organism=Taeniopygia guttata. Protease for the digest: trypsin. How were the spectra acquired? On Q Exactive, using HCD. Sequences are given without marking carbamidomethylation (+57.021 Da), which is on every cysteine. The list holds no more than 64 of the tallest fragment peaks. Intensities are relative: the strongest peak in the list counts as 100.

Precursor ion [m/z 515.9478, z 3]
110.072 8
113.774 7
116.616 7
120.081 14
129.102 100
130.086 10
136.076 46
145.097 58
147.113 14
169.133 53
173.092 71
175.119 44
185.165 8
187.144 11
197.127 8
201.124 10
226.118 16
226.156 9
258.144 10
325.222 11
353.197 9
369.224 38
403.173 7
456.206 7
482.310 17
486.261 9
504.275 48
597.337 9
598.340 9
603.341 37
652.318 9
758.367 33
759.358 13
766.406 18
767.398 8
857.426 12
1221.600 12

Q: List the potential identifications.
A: {"KPVPDDKYVETVR": "almost certain, 99%"}

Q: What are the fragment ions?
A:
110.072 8 unassigned
113.774 7 unassigned
116.616 7 unassigned
120.081 14 unassigned
129.102 100 unassigned
130.086 10 unassigned
136.076 46 immonium Y
145.097 58 unassigned
147.113 14 unassigned
169.133 53 unassigned
173.092 71 unassigned
175.119 44 y1
185.165 8 unassigned
187.144 11 unassigned
197.127 8 unassigned
201.124 10 unassigned
226.118 16 unassigned
226.156 9 b2
258.144 10 unassigned
325.222 11 b3
353.197 9 unassigned
369.224 38 unassigned
403.173 7 unassigned
456.206 7 internal PDDK
482.310 17 unassigned
486.261 9 y4-H2O
504.275 48 y4
597.337 9 unassigned
598.340 9 unassigned
603.341 37 y5
652.318 9 b6
758.367 33 unassigned
759.358 13 unassigned
766.406 18 y6
767.398 8 unassigned
857.426 12 unassigned
1221.600 12 y10

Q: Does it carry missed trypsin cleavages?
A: Missed cleavages: 1; C-terminal to K7.

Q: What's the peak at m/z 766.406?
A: The ion y6 accounts for m/z 766.406: the last 6 residues (YVETVR), charge 1+.

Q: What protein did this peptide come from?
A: glutathione transferase (LOC100190440, H0ZRL4), residues 205 to 217; the same sequence is also encoded elsewhere (other genes: 1).